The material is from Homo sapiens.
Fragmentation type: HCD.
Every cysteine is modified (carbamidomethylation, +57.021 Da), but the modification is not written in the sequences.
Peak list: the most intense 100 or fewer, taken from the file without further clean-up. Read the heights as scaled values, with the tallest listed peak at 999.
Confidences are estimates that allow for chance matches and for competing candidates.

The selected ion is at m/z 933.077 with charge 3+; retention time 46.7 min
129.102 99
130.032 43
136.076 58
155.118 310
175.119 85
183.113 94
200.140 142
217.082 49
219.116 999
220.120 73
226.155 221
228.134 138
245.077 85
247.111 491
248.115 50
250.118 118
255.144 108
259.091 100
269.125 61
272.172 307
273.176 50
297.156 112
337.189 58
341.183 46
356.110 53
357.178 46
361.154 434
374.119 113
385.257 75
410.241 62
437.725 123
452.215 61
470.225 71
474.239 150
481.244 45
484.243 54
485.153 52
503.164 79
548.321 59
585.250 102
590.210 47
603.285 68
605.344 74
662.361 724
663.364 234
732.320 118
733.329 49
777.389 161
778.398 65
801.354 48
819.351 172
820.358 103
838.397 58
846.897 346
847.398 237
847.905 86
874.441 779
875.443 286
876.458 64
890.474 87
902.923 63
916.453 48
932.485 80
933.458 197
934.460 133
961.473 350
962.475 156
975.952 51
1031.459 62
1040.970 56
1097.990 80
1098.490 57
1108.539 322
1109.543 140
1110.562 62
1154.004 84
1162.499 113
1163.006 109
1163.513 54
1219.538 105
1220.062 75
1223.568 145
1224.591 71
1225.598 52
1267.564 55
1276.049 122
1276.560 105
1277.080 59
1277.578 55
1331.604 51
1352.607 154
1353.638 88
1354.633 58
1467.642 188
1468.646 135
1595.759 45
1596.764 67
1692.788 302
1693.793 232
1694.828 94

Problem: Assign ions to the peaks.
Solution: 175.119 (y1), 272.172 (y2), 385.257 (y3), 548.321 (y4), 605.344 (y5), 662.361 (y6), 777.389 (y7), 874.441 (y8), 437.725 (y8 2+), 961.473 (y9), 481.244 (y9 2+), 1108.539 (y10), 1223.568 (y11), 1352.607 (y12), 1467.642 (y13), 1692.788 (y15), 846.897 (y15 2+), 975.952 (y17 2+), 1097.990 (y19 2+), 1162.499 (y20 2+), 1276.049 (y22 2+), 247.111 (b2), 361.154 (b3), 474.239 (b4), 603.285 (b5), 255.144 (y2-NH3), 1031.459 (y18-H2O 2+), 183.113 (b2-CH4SO), 297.156 (b3-CH4SO), 410.241 (b4-CH4SO), 219.116 (a2), 200.140 (NL-CO internal), 217.082 (ED-CO internal), 226.155 (PK internal), 228.134 (NL internal), 245.077 (ED internal), 259.091 (EE internal), 341.183 (PKD internal), 356.110 (EDE-H2O internal), 357.178 (NLE internal), 374.119 (EDE internal), 470.225 (EPKD internal), 484.243 (EEPK internal), 503.164 (EDEE internal), 585.250 (PKDED internal), 732.320 (PKDEDF internal), 136.076 (imm Y), 220.120 (a2 iso1), 248.115 (b2 iso1), 273.176 (y2 iso1), 663.364 (y6 iso1), 733.329 (PKDEDF internal iso1), 778.398 (y7 iso1), 847.398 (y15 2+ iso1), 847.905 (y15 2+ iso2), 875.443 (y8 iso1), 962.475 (y9 iso1), 1098.490 (y19 2+ iso1), 1109.543 (y10 iso1), 1163.006 (y20 2+ iso1), 1163.513 (y20 2+ iso2), 1276.560 (y22 2+ iso1), 1468.646 (y13 iso1), 1693.793 (y15 iso1)

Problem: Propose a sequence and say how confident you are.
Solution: M[Oxidation]VNLEDEEEPKDEDFSPDGGYIPR
Match confidence: near certain

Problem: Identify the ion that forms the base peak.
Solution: At m/z 219.116 the ion is a2, which denotes the first 2 residues (MV), charge 1+, minus CO.

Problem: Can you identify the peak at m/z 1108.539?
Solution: The peak at m/z 1108.539 is the ion y10, which here means the last 10 residues (FSPDGGYIPR), charge 1+.

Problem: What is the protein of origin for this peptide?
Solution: Thioredoxin domain-containing protein 12 (TXNDC12, O95881), residues 91 to 114.